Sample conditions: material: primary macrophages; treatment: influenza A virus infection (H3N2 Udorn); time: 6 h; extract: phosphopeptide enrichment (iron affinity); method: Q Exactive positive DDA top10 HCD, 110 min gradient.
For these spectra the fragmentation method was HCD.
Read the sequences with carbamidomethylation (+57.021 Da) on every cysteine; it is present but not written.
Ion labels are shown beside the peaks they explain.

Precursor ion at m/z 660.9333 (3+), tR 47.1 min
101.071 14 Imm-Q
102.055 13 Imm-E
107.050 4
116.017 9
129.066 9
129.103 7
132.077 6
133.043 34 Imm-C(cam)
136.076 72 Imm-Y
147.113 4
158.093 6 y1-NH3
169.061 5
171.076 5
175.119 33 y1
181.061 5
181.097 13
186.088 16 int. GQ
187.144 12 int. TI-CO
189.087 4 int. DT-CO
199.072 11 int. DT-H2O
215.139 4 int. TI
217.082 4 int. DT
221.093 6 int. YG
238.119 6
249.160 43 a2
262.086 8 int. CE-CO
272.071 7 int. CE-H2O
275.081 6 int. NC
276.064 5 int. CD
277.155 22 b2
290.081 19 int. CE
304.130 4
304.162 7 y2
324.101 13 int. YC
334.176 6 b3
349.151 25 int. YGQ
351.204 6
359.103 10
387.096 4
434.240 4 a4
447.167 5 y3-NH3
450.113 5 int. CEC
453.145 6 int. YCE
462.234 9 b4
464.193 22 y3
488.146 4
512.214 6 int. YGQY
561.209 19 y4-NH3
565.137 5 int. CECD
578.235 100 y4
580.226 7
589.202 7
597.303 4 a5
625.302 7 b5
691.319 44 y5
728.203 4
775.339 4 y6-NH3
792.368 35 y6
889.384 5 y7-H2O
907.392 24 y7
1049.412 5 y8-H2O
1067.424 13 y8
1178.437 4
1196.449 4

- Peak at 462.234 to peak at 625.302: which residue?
  The gap is 163.068, which matches tyrosine (Y), residue mass 163.063.

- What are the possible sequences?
    IYGQYCECDTINCER (prob. 99%)

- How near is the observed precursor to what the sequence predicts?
  The calculated m/z is 660.9343, so the error is -1.6 ppm.

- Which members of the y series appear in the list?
  y1, y2, y3, y4, y5, y6, y7 and y8.

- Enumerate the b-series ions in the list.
  b2, b3, b4 and b5.

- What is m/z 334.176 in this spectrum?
  For m/z 334.176, the assignment is b3: the first 3 residues (IYG), charge 1+.